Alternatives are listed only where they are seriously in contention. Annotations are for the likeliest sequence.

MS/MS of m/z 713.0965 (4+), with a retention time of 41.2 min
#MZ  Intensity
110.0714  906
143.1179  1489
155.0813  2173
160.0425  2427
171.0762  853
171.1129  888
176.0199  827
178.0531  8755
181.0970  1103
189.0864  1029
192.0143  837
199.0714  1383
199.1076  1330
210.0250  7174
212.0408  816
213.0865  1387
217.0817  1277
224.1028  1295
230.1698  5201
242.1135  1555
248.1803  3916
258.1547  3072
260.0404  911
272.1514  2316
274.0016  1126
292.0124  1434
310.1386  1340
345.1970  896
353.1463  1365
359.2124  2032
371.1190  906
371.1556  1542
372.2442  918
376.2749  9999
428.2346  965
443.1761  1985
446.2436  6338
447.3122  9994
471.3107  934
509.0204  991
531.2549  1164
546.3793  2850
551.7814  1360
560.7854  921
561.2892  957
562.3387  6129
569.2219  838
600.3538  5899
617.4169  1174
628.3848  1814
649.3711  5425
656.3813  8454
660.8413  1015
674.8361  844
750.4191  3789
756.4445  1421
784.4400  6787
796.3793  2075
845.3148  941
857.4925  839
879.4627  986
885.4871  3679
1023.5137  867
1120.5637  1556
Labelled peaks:
| m/z | ion |
|---|---|
| 155.0813 | int PG |
| 171.0762 | int TS-H2O |
| 171.1129 | int TP-CO |
| 181.0970 | int TP-H2O |
| 189.0864 | int TS |
| 199.0714 | int SE-H2O |
| 199.1076 | int TP |
| 217.0817 | int SE |
| 224.1028 | int PGS-H2O |
| 230.1698 | tag ion |
| 242.1135 | int PGS |
| 359.2124 | b1 |
| 371.1556 | int EPGS |
| 376.2749 | y1 |
| 428.2346 | b2-H2O |
| 443.1761 | int PTED |
| 446.2436 | b2 |
| 447.3122 | y2 |
| 551.7814 | y9-H2O++ |
| 560.7854 | y9++ |
| 561.2892 | y9++ M+1 |
| 562.3387 | y3 |
| 628.3848 | a4 |
| 649.3711 | y4 |
| 656.3813 | b4 |
| 750.4191 | y5 |
| 756.4445 | a5 |
| 784.4400 | b5 |
| 857.4925 | a6 |
| 879.4627 | y6 |
| 885.4871 | b6 |
| 1023.5137 | y8 |
| 1120.5637 | y9 |
ID: [+229.1629]-ESPLQTPTEDGSEEPGSETSDAK[+229.1629], probability 99%
Formula: C112[13C]8H191N27[15N]2O50; Calculated monoisotopic mass: 2848.3504 Da; Precursor error: +2.3 ppm; Order not shown by the fragments: P3-L4, P7-E14, G16-S17

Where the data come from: The proteins had been digested by trypsin.